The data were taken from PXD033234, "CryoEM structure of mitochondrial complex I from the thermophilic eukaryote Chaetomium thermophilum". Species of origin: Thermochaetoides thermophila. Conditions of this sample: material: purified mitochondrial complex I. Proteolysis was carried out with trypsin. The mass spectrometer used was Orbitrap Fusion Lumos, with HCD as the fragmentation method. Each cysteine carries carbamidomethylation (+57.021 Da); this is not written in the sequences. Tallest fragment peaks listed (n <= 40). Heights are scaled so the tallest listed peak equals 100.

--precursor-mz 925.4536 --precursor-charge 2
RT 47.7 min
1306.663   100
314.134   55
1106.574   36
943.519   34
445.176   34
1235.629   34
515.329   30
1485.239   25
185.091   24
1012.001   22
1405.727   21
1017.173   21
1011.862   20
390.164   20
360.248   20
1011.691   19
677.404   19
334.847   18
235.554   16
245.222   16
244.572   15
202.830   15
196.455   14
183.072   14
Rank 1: SPEMVAEYEALDNIIR - 99%
Modified residues: none; Formula: C80H128N20O28S; Explained intensity: 57%; Source protein: Exocyst complex component Sec8 (CTHT_0061930, G0SE01); Measured neutral mass: 1848.893 Da
Peak labels: 185.091 [b2] | 314.134 [b3] | 445.176 [b4] | 515.329 [y4] | 943.519 [y8] | 1106.574 [y9] | 1235.629 [y10] | 1306.663 [y11] | 1405.727 [y12]